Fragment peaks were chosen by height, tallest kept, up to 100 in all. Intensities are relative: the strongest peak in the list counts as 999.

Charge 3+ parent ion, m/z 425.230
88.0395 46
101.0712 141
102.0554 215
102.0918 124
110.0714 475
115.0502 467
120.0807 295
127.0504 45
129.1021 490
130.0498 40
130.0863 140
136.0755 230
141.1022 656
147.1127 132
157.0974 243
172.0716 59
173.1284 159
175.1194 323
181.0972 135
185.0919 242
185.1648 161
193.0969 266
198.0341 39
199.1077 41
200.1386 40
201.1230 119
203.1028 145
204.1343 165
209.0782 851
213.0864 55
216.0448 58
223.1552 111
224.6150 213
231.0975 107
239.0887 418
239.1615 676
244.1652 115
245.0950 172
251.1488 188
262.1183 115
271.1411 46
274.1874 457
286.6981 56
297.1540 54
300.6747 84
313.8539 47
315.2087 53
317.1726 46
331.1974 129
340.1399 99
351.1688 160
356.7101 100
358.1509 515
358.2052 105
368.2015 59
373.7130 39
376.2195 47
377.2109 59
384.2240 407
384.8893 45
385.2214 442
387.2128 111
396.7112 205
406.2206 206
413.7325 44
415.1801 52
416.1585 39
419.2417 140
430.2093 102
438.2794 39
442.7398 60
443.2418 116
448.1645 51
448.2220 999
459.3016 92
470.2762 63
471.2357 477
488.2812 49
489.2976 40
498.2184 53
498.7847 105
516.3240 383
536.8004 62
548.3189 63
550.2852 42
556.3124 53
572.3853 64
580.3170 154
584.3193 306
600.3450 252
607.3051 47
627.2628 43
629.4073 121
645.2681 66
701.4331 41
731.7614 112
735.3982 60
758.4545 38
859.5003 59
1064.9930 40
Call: GYHLLK[+114.0429]PM[+15.9949]GK
Probability correct: 0.99
Not ruled out: none
PTMs: a diglycine remnant of ubiquitin on K6 and oxidation on M8; Chemical formula: C57H92N16O15S; Theoretical neutral mass: 1272.6649 Da; Intensity explained: 33%; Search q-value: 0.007; Protein: Synaptic vesicle membrane protein VAT-1 homolog (Vat1, Q62465); Location: 285-294; Protein's organism: Mus musculus
Assigned peaks: y1 = 147.1127 | y2 = 204.1343 | y3 = 351.1688 | y4 = 448.2220 | y4^2+ = 224.6150 | y9^3+ = 406.2206 | b3 = 358.1509 | b4 = 471.2357 | b5 = 584.3193 | b6^2+ = 413.7325 | y1-H2O = 129.1021 | y1-NH3 = 130.0863 | y4-CH4SO = 384.2240 | y4-H2O = 430.2093 | b3-H2O = 340.1399 | a2 = 193.0969 | a4 = 443.2418 | H immonium = 110.0714 | Y immonium = 136.0755

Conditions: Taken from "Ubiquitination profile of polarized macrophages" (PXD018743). The sample was prepared from Mus musculus. Urea lysis, DTT reduction, iodoacetamide alkylation, trypsin digestion, C18 desalting, K-ε-GG antibody enrichment (PTMScan); nanoLC on 30 cm C18 column, Q Exactive Plus data-dependent top 10, positive mode. Digest: trypsin. Fragmentation | HCD.